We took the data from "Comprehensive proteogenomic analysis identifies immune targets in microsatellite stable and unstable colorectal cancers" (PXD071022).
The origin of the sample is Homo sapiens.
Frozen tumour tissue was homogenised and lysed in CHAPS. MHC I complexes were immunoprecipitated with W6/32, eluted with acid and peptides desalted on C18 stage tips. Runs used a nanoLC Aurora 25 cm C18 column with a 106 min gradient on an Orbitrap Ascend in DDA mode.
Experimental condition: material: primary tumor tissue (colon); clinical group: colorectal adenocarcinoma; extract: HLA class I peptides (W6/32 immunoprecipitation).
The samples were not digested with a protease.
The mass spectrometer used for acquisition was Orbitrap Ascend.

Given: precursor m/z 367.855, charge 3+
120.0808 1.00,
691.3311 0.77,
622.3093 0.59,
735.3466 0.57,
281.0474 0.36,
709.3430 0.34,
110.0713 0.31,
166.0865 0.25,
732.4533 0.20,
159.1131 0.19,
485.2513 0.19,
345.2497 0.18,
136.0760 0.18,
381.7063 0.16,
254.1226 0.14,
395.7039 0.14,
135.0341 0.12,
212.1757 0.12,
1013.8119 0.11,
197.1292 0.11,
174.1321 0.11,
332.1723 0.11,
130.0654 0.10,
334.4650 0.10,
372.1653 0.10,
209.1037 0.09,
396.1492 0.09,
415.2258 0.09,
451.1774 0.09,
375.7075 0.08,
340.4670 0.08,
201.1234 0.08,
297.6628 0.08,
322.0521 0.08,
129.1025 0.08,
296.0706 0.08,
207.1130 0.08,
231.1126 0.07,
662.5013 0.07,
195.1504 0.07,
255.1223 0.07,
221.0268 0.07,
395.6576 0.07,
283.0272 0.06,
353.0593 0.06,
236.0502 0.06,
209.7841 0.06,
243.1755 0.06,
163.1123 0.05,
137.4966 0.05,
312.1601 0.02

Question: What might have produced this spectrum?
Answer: HAYIHSVQF (secure, 99%)

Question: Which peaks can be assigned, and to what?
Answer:
120.0808 imm F
691.3311 b6-H2O
622.3093 b5
709.3430 b6
110.0713 imm H
166.0865 y1
485.2513 b4
136.0760 imm Y
395.7039 b7-H2O++
372.1653 b3
209.1037 b2

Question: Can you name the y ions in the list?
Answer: y1.

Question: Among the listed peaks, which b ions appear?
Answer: b2, b3, b4, b5 and b6.

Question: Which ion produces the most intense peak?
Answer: m/z 120.0808 is labelled imm F, which refers to the immonium ion of phenylalanine.